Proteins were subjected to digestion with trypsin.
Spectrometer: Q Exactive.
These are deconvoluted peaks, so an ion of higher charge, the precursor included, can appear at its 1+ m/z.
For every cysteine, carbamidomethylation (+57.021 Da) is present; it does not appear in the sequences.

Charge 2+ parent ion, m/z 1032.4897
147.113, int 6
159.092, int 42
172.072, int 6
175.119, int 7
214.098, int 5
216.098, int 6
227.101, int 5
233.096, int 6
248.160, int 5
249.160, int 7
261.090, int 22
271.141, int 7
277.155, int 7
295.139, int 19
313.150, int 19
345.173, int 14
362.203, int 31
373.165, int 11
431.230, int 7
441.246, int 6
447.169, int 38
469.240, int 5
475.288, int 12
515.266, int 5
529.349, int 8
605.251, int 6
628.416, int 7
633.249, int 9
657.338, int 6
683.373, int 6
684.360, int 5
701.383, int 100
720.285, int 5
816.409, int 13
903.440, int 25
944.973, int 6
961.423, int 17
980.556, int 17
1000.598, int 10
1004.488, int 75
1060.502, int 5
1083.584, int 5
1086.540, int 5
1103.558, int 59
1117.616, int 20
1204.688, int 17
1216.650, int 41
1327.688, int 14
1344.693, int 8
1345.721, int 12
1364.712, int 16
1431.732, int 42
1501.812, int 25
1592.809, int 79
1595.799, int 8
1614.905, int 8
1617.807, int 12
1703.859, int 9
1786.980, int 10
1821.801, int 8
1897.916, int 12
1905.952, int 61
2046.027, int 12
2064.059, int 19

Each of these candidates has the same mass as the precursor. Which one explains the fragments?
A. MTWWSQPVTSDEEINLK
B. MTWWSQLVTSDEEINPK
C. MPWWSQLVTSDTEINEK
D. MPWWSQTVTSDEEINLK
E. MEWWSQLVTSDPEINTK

E, that is, MEWWSQLVTSDPEINTK.

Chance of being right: 99%
Matched peaks: 147.113: y1, 159.092: imm. W, 216.098: internal SQ, 227.101: internal PE, 233.096: a2, 248.160: y2, 261.090: b2, 345.173: y3-NH3, 362.203: y3, 373.165: internal WW, 447.169: b3, 475.288: y4, 605.251: a4, 633.249: b4, 683.373: y6-H2O, 684.360: y6-NH3, 701.383: y6, 720.285: b5, 816.409: y7, 903.440: y8, 961.423: b7, 1004.488: y9, 1060.502: b8, 1086.540: y10-NH3, 1103.558: y10, 1216.650: y11, 1344.693: y12, 1431.732: y13, 1617.807: y14